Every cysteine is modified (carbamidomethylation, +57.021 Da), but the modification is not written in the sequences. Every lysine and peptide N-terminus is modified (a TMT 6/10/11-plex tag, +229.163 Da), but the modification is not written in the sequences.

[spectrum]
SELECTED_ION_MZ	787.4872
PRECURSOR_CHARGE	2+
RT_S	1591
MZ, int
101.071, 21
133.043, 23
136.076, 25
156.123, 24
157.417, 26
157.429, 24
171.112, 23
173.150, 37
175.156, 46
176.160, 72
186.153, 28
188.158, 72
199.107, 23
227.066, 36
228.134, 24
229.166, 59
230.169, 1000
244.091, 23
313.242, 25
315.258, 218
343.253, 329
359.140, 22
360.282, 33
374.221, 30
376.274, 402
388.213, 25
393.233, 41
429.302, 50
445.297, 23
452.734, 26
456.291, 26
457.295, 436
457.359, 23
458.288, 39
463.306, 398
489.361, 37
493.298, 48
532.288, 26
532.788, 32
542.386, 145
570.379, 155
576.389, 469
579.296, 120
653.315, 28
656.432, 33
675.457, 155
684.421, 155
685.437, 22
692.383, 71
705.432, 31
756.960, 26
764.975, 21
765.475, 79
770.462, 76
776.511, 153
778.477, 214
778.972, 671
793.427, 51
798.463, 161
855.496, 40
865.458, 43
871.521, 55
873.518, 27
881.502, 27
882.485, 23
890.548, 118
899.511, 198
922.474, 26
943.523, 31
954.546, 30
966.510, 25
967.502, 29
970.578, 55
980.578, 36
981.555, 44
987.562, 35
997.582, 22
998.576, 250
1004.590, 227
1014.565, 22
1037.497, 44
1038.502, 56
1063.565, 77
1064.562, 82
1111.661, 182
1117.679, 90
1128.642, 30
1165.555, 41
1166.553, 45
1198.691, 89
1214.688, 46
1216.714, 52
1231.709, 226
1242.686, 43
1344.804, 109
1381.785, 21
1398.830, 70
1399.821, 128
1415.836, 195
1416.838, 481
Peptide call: LNLNNTVLSK
Reliability: 99%
Other contenders: none
Modifications: only the fixed ones; Elemental formula: C64[13C]8H126N16[15N]2O20; Calculated monoisotopic mass: 1572.9605 Da; Error: -0.4 ppm; Explained intensity: 68%; Backbone bonds with an ion: 9 of 9; Neutral mass: 1572.960 Da
Interpreted peaks: 228.134 is NL internal, 230.169 is cleaved tag, 315.258 is a1, 343.253 is b1, 376.274 is y1, 429.302 is a2, 445.297 is y2-H2O, 457.295 is b2, 463.306 is y2, 542.386 is a3, 570.379 is b3, 576.389 is y3, 675.457 is y4, 684.421 is b4, 776.511 is y5, 778.477 is p-H2O++, 778.972 is p-NH3++, 798.463 is b5, 871.521 is a6, 873.518 is y6-NH3, 881.502 is b6-H2O, 882.485 is b6-NH3, 890.548 is y6, 899.511 is b6, 970.578 is a7, 980.578 is b7-H2O, 981.555 is b7-NH3, 987.562 is y7-NH3, 998.576 is b7, 1004.590 is y7, 1111.661 is b8, 1117.679 is y8, 1198.691 is b9, 1214.688 is y9-NH3, 1231.709 is y9

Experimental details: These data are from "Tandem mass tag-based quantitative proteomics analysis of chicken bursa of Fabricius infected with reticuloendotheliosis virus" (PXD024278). The biological material was derived from Gallus gallus. Proteins were subjected to digestion with trypsin. Instrument: Q Exactive Plus, HCD.